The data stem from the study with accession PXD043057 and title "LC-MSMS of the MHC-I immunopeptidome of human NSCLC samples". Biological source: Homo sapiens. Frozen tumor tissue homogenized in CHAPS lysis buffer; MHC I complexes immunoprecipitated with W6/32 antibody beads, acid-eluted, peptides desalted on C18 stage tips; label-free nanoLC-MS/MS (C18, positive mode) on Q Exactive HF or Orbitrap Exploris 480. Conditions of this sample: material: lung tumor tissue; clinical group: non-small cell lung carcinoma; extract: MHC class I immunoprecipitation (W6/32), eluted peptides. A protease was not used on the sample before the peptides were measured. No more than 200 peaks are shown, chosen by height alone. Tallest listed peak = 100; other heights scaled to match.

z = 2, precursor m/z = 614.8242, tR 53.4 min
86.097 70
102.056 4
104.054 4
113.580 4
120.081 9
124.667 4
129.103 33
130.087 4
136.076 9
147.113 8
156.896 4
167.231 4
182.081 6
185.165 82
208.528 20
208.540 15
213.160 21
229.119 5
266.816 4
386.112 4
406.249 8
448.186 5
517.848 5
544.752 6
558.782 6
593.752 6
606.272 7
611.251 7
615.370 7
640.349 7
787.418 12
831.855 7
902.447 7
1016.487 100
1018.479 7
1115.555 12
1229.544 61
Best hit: IVNDFAYMKK
Reliability: near certain, 99%
Lower-ranked matches: nothing close
Modifications: none | Elemental formula: C57H89N13O15S | Theoretical neutral mass: 1227.6322 Da | Explained intensity: 67% | Cleavages seen: 7 of 9 | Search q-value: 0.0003 | Neutral mass: 1227.634 Da | Order taken from the database: A6-Y7, M8-K9
Fragment assignments: y1 = 147.113 | y3 = 406.249 | y5 = 640.349 | y6 = 787.418 | y7 = 902.447 | y8 = 1016.487 | y9 = 1115.555 | b2 = 213.160 | y1-H2O = 129.103 | y1-NH3 = 130.087 | a2 = 185.165 | internal-NDFA = 448.186 | immonium L/I = 86.097 | immonium M = 104.054 | immonium F = 120.081 | immonium Y = 136.076